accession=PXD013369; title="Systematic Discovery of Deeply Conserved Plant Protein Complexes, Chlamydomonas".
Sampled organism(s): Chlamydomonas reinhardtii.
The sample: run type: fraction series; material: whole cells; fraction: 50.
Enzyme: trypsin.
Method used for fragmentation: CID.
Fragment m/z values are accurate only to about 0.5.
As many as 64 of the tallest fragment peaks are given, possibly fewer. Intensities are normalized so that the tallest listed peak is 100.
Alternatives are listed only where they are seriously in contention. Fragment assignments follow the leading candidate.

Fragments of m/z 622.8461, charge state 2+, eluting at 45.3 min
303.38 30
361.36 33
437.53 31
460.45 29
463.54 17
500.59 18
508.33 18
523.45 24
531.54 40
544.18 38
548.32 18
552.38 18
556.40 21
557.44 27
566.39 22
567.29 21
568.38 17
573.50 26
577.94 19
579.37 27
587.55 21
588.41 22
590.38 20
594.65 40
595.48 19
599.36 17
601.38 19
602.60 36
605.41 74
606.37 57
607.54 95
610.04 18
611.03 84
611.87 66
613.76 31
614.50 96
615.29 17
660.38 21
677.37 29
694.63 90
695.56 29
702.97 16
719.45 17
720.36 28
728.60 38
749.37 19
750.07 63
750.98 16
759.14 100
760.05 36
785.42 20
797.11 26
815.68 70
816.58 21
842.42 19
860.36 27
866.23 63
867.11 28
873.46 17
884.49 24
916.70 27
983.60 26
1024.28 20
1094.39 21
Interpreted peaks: y3 +SVR at 361.36, y4 +V at 460.45, y5 +L at 573.50, y7 +EL at 815.68, y10^2+ +AAE at 544.18, b8 at 785.42, b9 +V at 884.49, y5-NH3 at 556.40, p-H2O^2+ at 613.76, y7 M+1 at 816.58
Assignment: SAAAEELLVSVR (prob. 99%)
Mods: none; Monoisotopic mass: 1243.6772 Da; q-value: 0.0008; Protein: NUA/TPR/MLP1-2-like domain-containing protein (CHLRE_11g468356v5, A0A2K3D847); Protein positions: 1229-1240